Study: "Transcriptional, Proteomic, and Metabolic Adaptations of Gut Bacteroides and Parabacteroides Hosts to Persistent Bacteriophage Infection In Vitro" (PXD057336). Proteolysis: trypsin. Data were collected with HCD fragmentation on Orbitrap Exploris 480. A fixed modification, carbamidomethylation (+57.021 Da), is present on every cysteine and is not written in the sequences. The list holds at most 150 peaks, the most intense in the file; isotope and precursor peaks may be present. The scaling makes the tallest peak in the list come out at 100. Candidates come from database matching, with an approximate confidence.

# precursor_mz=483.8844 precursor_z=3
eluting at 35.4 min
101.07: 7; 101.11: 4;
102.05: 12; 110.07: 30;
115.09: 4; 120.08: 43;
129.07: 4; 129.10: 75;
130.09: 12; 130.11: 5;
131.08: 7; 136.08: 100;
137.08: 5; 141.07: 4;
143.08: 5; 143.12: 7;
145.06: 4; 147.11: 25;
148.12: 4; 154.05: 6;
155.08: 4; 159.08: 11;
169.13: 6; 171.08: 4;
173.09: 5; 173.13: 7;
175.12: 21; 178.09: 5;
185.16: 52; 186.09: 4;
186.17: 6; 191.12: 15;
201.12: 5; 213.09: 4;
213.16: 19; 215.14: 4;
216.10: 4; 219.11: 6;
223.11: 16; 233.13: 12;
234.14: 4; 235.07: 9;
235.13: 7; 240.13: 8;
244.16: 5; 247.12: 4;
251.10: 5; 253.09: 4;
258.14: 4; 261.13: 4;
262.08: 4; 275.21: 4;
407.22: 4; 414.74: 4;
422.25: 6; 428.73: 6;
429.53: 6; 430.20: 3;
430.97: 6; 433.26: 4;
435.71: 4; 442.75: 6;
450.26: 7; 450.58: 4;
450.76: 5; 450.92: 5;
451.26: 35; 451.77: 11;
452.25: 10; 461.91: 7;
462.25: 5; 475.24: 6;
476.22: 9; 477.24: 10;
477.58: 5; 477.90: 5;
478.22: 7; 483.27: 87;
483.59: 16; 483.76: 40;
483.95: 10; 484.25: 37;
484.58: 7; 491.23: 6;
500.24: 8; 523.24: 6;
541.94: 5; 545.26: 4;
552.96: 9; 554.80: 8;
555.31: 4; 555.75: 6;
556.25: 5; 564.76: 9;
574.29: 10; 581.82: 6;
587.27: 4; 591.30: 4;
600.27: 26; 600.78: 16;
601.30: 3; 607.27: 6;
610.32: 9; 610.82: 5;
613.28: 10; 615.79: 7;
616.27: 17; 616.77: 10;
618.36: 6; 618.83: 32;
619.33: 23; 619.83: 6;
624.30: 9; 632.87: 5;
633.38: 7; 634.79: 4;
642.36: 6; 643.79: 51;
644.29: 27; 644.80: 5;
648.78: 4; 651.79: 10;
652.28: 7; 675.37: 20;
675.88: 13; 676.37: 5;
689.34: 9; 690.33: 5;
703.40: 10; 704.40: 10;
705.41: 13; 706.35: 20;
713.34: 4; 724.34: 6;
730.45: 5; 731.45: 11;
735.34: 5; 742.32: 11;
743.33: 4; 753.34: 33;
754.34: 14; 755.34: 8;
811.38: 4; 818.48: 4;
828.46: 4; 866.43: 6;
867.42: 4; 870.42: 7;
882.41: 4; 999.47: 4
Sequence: YSAEEKEHWDR (high)
Modifications: none | Formula: C63H88N18O22 | Calculated monoisotopic mass: 1448.6321 Da | Share of listed intensity explained: 25% | Backbone bonds with an ion: 9 of 10 | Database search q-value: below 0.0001 | Source protein: GNAT family N-acetyltransferase (DWX27_13740, A0AAQ0RSA2) | Measured neutral mass: 1448.631 Da | Order taken from the database: W9-D10
Interpreted peaks: imm. K 101.11 | imm. E 102.05 | imm. H 110.07 | imm. Y 136.08 | imm. Y 13C 137.08 | y1 175.12 | a2 223.11 | b2 251.10 | y10³⁺ 429.53 | y6²⁺ 435.71 | y3 476.22 | y7-H2O²⁺ 491.23 | y7²⁺ 500.24 | y8-H2O²⁺ 555.75 | y8-H2O²⁺ 13C 556.25 | y8²⁺ 564.76 | y9²⁺ 600.27 | y9²⁺ 13C 600.78 | y4 613.28 | y10-H2O²⁺ 634.79 | y10²⁺ 643.79 | y10²⁺ 13C 644.29 | y10²⁺ 13C2 644.80 | y5 742.32 | y6 870.42 | y7 999.47